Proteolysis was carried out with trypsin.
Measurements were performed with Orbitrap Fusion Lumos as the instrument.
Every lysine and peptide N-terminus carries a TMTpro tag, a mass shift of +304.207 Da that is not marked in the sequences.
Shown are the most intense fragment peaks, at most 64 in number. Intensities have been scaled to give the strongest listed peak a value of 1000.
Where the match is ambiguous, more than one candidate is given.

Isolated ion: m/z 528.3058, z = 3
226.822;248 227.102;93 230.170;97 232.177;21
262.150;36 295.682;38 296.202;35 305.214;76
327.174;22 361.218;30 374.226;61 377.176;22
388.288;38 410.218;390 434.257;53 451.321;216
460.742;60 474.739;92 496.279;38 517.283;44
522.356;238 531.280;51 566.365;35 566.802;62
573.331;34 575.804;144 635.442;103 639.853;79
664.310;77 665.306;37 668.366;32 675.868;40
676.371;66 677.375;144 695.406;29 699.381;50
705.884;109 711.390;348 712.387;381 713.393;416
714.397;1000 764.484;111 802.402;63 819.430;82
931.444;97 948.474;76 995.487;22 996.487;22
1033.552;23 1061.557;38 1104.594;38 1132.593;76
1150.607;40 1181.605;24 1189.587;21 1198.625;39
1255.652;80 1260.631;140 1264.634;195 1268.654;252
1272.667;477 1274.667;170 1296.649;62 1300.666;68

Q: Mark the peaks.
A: b4 2+ (410.218); y2 (522.356); y1 (451.321); y4 (764.484); y3 (635.442); b5-NH3 (931.444); b5 2+ (474.739); b4 (819.430); b5 (948.474); b7 (1132.593); cleaved tag (305.214); b4-NH3 (802.402); b7 2+ (566.802); b1 (434.257); b6 2+ (531.280); a7 (1104.594); b2 2+ (295.682); b6 (1061.557); b2-NH3 (573.331)

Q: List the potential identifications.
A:
1) ERNDELAK (confidence 0.99)

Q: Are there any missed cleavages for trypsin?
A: Total missed: 1 (after R2).

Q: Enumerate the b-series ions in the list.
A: b1, b2, b4, b5, b6 and b7.